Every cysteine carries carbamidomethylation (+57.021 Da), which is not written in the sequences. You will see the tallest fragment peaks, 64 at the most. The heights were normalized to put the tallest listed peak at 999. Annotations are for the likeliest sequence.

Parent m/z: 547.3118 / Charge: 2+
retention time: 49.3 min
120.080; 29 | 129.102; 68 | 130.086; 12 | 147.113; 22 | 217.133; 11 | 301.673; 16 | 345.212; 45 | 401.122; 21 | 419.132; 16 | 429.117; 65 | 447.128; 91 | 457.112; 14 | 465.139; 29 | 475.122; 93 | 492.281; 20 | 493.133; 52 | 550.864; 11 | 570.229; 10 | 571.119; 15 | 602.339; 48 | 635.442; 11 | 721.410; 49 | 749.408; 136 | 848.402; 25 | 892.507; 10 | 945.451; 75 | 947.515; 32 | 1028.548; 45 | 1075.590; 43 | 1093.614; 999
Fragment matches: {"147.113": "y1", "345.212": "y3", "492.281": "y4", "602.339": "b5", "301.673": "b5++", "749.408": "b6", "947.515": "b8", "129.102": "y1-H2O", "130.086": "y1-NH3", "721.410": "a6", "1093.614": "precursor", "120.080": "immonium F"}
Possible sequences:
* RVAFQFPTK	strong, 90%
PTMs: none; Chemical formula: C52H80N14O12; Theoretical neutral mass: 1092.6080 Da; Precursor mass error: +0.9 ppm; Cleavages seen: 3 of 8; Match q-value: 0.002; Taxon: Homo sapiens; Observed mass: 1092.609 Da

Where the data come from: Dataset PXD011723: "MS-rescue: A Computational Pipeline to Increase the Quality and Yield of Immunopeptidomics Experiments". The material is from Homo sapiens. Which protease was used? None; the peptides were measured undigested. Data were collected on Orbitrap Fusion Lumos.